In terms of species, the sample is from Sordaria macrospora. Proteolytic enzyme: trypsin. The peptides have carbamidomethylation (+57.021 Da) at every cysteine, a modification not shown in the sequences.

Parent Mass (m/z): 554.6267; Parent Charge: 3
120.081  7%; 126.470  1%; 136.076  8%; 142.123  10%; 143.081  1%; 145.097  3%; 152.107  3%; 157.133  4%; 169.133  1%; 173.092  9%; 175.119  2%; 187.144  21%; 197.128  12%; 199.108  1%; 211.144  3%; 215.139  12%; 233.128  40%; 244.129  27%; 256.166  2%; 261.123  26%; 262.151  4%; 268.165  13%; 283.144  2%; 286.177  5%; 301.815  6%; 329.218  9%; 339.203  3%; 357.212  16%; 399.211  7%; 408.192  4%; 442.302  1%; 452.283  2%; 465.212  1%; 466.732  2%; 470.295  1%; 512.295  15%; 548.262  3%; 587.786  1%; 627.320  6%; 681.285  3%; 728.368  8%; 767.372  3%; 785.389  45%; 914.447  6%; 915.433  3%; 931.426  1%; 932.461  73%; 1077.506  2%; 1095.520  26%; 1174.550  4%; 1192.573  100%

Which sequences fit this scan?
ITAAIPYFGTDIHSR, firm

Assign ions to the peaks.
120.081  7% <imm(F)>; 126.470  1% <unknown>; 136.076  8% <imm(Y)>; 142.123  10% <unknown>; 143.081  1% <int(AA)>; 145.097  3% <int(TA-CO)>; 152.107  3% <unknown>; 157.133  4% <unknown>; 169.133  1% <unknown>; 173.092  9% <int(TA)>; 175.119  2% <y1>; 187.144  21% <a2>; 197.128  12% <b2-H2O>; 199.108  1% <unknown>; 211.144  3% <int(IP)>; 215.139  12% <b2>; 233.128  40% <int(PY-CO)>; 244.129  27% <int(TAA)>; 256.166  2% <int(AAI)>; 261.123  26% <int(PY)>; 262.151  4% <y2>; 268.165  13% <b3-H2O>; 283.144  2% <unknown>; 286.177  5% <b3>; 301.815  6% <unknown>; 329.218  9% <a4>; 339.203  3% <b4-H2O>; 357.212  16% <b4>; 399.211  7% <y3>; 408.192  4% <int(PYF)>; 442.302  1% <a5>; 452.283  2% <b5-H2O>; 465.212  1% <int(PYFG)>; 466.732  2% <y8^2>; 470.295  1% <b5>; 512.295  15% <y4>; 548.262  3% <y9^2>; 587.786  1% <y10-H2O^2>; 627.320  6% <y5>; 681.285  3% <int(PYFGTD)>; 728.368  8% <y6>; 767.372  3% <y7-H2O>; 785.389  45% <y7>; 914.447  6% <y8-H2O>; 915.433  3% <y8-NH3>; 931.426  1% <unknown>; 932.461  73% <y8>; 1077.506  2% <y9-H2O>; 1095.520  26% <y9>; 1174.550  4% <unknown>; 1192.573  100% <y10>

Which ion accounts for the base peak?
The identity of the m/z 1192.573 peak is y10: the last 10 residues (PYFGTDIHSR), charge 1+.

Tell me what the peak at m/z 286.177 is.
Peak at m/z 286.177, assigned b3: the first 3 residues (ITA), charge 1+.